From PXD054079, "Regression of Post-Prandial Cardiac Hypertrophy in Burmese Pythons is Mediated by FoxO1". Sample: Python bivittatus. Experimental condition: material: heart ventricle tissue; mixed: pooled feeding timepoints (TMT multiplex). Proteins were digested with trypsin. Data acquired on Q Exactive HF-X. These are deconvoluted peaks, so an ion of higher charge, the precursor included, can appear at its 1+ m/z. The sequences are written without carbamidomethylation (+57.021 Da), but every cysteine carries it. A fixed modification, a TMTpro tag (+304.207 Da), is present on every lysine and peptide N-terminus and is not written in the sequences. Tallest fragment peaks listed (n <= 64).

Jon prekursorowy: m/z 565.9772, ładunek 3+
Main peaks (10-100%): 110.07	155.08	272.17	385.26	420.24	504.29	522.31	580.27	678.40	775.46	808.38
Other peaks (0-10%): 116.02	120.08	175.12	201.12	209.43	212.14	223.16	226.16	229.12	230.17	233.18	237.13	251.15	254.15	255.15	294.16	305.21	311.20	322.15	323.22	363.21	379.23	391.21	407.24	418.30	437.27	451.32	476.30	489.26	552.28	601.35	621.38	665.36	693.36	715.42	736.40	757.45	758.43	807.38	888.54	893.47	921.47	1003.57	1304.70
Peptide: DCIDIPGVHLPR 99%
Chemical formula: C68[13C]7H123N19[15N]2O21S
Monoisotopic mass: 1694.9099 Da
Matched intensity: 89%
Cleavages seen: 11 of 11
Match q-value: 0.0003
From protein: VIP36-like protein (LOC103054333, A0A9F2WEB2)
Protein positions: 128-139
Taxon: Python bivittatus
Explained peaks:
| m/z | ion |
|---|---|
| 110.07 | imm. H |
| 155.08 | internal PG |
| 175.12 | y1 |
| 201.12 | internal ID-CO |
| 223.16 | internal HL-CO |
| 229.12 | internal ID |
| 237.13 | internal VH |
| 251.15 | internal HL |
| 254.15 | internal PGV |
| 255.15 | y2-NH3 |
| 272.17 | y2 |
| 294.16 | internal GVH |
| 305.21 | intact tag |
| 311.20 | y5²⁺ |
| 385.26 | y3 |
| 391.21 | internal PGVH |
| 407.24 | internal GVHL |
| 420.24 | b1 |
| 504.29 | internal PGVHL |
| 522.31 | y4 |
| 552.28 | a2 |
| 580.27 | b2 |
| 601.35 | internal PGVHLP |
| 621.38 | y5 |
| 665.36 | a3 |
| 678.40 | y6 |
| 693.36 | b3 |
| 758.43 | y7-NH3 |
| 775.46 | y7 |
| 808.38 | b4 |
| 888.54 | y8 |
| 893.47 | a5 |
| 921.47 | b5 |
| 1003.57 | y9 |